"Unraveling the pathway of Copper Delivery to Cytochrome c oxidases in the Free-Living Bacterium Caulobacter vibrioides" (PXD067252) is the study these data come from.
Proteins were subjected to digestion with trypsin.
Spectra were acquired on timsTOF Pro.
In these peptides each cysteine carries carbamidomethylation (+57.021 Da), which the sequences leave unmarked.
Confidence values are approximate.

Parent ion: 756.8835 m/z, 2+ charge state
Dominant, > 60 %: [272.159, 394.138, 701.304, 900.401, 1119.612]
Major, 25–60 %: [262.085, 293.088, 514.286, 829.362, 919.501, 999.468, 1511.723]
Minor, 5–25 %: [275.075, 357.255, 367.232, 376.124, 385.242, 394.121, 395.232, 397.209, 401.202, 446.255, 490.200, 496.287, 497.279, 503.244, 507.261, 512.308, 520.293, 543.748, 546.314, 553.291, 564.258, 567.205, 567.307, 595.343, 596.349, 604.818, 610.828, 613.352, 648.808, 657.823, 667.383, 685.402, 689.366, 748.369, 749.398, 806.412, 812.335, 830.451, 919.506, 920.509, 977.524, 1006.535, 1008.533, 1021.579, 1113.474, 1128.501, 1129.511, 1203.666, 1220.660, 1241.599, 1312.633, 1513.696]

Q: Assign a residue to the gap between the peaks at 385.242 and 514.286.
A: The difference is 129.044, which corresponds to glutamate (E), residue mass 129.043.

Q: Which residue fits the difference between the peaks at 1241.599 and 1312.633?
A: Peak-to-peak difference 71.034; matches alanine (A), residue mass 71.037.

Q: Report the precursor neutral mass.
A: In daltons, 1511.752, from (m/z − 1.00728) × 2.

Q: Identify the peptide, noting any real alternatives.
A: TVALEVAQHGITCN
Assignment confidence: 90%
Could also be: none found

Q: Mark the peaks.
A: 394.138 y3 | 1119.612 b11 | 272.159 b3 | 900.401 y8 | 701.304 y6 | 262.085 int. TC | 999.468 y9 | 293.088 y2 | 514.286 b5 | 829.362 y7 | 1129.511 y10 M+1 | 1128.501 y10 | 1312.633 y12 | 812.335 y7-17 | 1241.599 y11 | 385.242 b4 | 613.352 b6 | 1220.660 b12 | 610.828 b12(2+) | 376.124 y3-18 | 1006.535 b10 | 595.343 b6-18 | 748.369 precursor-17(2+) | 367.232 b4-18 | 490.200 y4-17